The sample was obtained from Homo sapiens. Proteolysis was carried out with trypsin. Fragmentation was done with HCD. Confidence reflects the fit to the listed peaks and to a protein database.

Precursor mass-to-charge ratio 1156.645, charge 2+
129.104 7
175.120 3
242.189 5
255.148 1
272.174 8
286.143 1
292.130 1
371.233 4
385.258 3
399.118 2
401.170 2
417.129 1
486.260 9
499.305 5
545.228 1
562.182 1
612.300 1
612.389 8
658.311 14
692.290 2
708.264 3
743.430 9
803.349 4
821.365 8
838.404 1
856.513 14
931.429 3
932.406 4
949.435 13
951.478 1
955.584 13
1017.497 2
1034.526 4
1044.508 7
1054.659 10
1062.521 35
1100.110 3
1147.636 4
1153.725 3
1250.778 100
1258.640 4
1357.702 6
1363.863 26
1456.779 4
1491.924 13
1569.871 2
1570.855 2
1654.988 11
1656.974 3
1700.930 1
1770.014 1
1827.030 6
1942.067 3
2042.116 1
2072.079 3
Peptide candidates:
* LKEDGDYQLPVVVLMLNLPR - very strong, 99%
Monoisotopic mass: 2311.2610 Da
Explained intensity: 88%
Backbone bonds with an ion: 19 of 19
Species: Homo sapiens
Fragment matches: 1250.78 y11, 1062.52 b9, 1363.86 y12, 658.31 b6, 856.51 y7, 1491.92 y13, 949.44 b8, 955.58 y8, 1654.99 y14, 1054.66 y9, 486.26 b4, 743.43 y6, 272.17 y2, 612.39 y5, 1044.51 b9-H2O, 1827.03 y16, 1357.70 b12, 499.31 y4, 242.19 b2, 1147.64 precursor-H2O++, 1258.64 b11, 1456.78 b13, 371.23 b3, 1034.53 a9, 932.41 b8-NH3, 1942.07 y17, 931.43 b8-H2O, 1153.73 y10, 385.26 y3, 175.12 y1, 1100.11 y19++, 1569.87 b14, 255.15 y2-NH3, 1770.01 y15, 292.13 YQ internal, 417.13 EDGD internal